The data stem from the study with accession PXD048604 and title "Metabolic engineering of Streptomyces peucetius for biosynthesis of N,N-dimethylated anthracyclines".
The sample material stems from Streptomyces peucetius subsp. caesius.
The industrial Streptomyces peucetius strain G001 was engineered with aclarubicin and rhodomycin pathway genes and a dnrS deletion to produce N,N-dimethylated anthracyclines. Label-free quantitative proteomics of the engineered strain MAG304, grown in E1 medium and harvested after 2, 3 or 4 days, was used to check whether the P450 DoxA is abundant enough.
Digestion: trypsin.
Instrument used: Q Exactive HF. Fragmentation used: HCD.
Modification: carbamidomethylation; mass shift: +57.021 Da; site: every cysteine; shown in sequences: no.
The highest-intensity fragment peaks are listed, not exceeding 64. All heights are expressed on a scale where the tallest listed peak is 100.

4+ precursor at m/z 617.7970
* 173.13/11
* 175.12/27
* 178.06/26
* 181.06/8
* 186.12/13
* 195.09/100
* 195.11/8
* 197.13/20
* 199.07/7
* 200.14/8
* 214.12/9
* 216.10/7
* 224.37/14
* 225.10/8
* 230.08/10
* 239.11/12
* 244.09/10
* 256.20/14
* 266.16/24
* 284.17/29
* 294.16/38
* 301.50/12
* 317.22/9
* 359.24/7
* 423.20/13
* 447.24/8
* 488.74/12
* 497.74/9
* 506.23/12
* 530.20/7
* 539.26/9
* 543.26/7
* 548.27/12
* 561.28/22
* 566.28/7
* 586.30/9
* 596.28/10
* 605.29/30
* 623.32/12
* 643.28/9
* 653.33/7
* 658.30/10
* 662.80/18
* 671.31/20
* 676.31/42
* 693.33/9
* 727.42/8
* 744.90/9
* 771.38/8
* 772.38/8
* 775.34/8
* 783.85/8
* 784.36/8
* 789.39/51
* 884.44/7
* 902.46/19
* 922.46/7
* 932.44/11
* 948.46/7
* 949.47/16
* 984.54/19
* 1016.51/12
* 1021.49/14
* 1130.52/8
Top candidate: GHVETVHSFTNDQNLLDNYHK - almost certain
Backbone bonds with an ion: 15 of 20 | Source protein: Glyceraldehyde-3-phosphate dehydrogenase (OGH68_33080, A0ABY6IJC7) | Observed mass: 2467.159 Da
Assigned peaks:
b2+: 195.09
internal TN: 216.10
internal HS: 225.10
internal ND: 230.08
internal DQ: 244.09
a3+: 266.16
y2+: 284.17
b3+: 294.16
b4+: 423.20
y3+: 447.24
b9-H2O++: 488.74
b9++: 497.74
b5-H2O+: 506.23
internal DNYH: 530.20
b10-H2O++: 539.26
b10++: 548.27
y4+: 561.28
b11-H2O++: 596.28
b11++: 605.29
b6+: 623.32
y5-H2O+: 658.30
b12++: 662.80
y5+: 676.31
y6-H2O+: 771.38
y6-NH3+: 772.38
b14-NH3++: 775.34
b14++: 783.85
y6+: 789.39
y7+: 902.46
y8+: 1016.51